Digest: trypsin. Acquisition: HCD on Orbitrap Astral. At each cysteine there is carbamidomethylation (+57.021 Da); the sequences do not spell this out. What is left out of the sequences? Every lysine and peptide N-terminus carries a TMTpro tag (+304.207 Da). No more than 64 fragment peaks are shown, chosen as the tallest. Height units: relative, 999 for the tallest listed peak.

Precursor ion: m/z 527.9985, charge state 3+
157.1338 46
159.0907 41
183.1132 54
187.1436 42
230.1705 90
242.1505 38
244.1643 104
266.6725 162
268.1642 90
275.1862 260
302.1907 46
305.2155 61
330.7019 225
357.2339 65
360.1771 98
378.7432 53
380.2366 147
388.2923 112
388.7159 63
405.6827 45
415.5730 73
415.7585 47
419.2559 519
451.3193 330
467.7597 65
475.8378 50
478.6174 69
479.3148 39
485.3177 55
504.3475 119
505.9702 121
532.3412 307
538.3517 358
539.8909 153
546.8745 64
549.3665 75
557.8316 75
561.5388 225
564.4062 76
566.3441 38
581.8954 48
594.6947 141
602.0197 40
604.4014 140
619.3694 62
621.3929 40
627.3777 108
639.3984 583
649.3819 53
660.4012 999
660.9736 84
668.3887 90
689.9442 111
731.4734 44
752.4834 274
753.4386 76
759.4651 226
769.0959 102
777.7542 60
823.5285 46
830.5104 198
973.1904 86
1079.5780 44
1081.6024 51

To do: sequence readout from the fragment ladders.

Precursor m/z 527.9985 at 3+ works out to 1580.974 Da neutral mass.

y ions, from the C-terminus, starting at water plus a proton (19.018):
y1 451.3193: +432.3015 = K(+304.21)
y2 538.3517: +87.0324 = S
y3 639.3984: +101.0467 = T
y4 752.4834: +113.0850 = L/I
y5 823.5285: +71.0451 = A
End of the y ladder to MH+: 758.45 = residues not identified by this step

Start at 1.007 (a proton) and follow the b series from the N-terminus:
b1 419.2559: +418.2486 = N with the terminal +304.21
b2 532.3412: +113.0853 = L/I
b3 660.4012: +128.0600 = Q
b4 759.4651: +99.0639 = V
b5 830.5104: +71.0453 = A

The sequence assigned to this spectrum is NLQVALTSK, and its computed mass is 1580.975 Da. The ladders do not distinguish L from I.

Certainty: 99%
Peaks accounted for: 242.15 = internal LQ; 305.22 = intact tag; 419.26 = b1; 451.32 = y1; 504.35 = a2; 532.34 = b2; 538.35 = y2; 621.39 = y3-H2O; 639.40 = y3; 660.40 = b3; 731.47 = a4; 752.48 = y4; 759.47 = b4; 823.53 = y5; 830.51 = b5